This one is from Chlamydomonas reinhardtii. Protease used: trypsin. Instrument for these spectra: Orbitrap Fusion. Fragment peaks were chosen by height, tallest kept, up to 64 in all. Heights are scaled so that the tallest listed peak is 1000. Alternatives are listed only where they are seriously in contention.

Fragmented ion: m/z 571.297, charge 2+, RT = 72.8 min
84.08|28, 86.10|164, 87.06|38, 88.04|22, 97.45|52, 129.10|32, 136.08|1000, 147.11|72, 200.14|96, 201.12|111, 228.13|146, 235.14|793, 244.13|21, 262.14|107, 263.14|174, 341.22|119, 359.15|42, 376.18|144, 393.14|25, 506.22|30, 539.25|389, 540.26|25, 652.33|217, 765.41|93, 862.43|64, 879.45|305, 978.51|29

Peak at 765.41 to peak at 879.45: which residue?
Between the peaks lies a gap of 114.04, matching asparagine (N), for which the residue mass is 114.04.

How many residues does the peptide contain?
Number of residues: 9.

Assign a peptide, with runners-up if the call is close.
YVNLIYNDK
How sure: firm, 99%

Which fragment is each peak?
imm K-NH3: 84.08
imm L/I: 86.10
imm N: 87.06
imm D: 88.04
y1-H2O: 129.10
imm Y: 136.08
y1: 147.11
NL-CO internal: 200.14
NL internal: 228.13
a2: 235.14
y2-H2O: 244.13
y2: 262.14
b2: 263.14
NLI internal: 341.22
y3-NH3: 359.15
y3: 376.18
YND internal: 393.14
y4: 539.25
y5: 652.33
y6: 765.41
y7: 879.45

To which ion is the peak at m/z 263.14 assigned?
The peak at m/z 263.14 belongs to b2, i.e. the first 2 residues (YV), charge 1+.

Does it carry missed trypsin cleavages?
No, none.